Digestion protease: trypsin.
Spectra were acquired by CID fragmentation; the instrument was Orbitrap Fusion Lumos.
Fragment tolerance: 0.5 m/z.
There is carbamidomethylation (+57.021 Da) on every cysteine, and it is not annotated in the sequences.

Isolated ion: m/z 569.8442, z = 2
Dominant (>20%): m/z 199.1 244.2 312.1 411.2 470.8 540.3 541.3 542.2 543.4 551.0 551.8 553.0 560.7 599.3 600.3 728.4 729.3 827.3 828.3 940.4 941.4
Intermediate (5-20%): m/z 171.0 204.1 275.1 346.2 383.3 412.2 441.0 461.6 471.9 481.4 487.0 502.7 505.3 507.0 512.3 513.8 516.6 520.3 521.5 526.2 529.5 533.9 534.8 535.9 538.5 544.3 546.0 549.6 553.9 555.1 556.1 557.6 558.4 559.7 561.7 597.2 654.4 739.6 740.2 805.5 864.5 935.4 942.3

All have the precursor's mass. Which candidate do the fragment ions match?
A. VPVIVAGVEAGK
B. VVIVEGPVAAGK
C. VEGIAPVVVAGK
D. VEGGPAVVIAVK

Answer: B
b and y ions matched in the spectrum: 8 for A, 17 for B, 6 for C and 2 for D.

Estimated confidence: 99%
Assignments: a2 171.0; b2 199.1; y2 204.1; y3 275.1; b3 312.1; y4 346.2; a4 383.3; b4 411.2; b4 M+1 412.2; y10++ 470.8; a5 512.3; y11++ 520.3; b5 540.3; b5 M+1 541.3; y6 542.2; parent-H2O++ 560.7; b6 597.2; y7 599.3; y7 M+1 600.3; y8 728.4; y8 M+1 729.3; y9 827.3; y9 M+1 828.3; b9 864.5; b10 935.4; y10 940.4; y10 M+1 941.4